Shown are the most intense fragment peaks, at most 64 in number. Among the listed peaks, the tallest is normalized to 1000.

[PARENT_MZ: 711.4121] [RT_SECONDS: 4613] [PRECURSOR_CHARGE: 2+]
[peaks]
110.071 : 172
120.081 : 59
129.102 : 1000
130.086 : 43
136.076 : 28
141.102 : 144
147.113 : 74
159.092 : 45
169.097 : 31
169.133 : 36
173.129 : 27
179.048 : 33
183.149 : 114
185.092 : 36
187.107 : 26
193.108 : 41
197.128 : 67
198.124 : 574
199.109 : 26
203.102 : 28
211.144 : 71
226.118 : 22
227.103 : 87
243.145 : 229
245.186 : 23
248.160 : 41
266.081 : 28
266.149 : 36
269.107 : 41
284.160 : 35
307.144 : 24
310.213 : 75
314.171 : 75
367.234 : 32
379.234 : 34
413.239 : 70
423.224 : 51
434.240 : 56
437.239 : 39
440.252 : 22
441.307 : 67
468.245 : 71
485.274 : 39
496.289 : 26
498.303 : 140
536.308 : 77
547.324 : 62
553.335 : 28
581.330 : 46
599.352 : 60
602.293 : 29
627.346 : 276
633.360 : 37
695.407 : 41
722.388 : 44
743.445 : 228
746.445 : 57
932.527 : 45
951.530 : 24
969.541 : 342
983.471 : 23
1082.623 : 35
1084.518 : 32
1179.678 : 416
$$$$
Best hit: (cam)-GKPLPEPVLWTK, 65%; else GK(cam)PLPEPVLWTK, 10%
The peaks do not settle the modification site.
Observed mass: 1420.810 Da
Identified fragments, assuming the first:
129.102  y1-18
130.086  y1-17
147.113  y1
159.092  immonium W
226.118  b2-17
243.145  b2
248.160  y2
310.213  internal PVL
423.224  internal PEPV
434.240  y3
437.239  internal PLPE
485.274  y8^2
496.289  internal PVLW
536.308  internal PEPVL
547.324  y4
633.360  internal PLPEPV
722.388  internal PEPVLW
743.445  y6
951.530  y8-18
969.541  y8
1082.623  y9
1179.678  y10

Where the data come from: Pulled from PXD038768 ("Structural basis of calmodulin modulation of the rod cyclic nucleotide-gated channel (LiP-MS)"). The sample derives from Bos taurus. Digested with trypsin. Instrument: Orbitrap Exploris 480; fragmentation: HCD.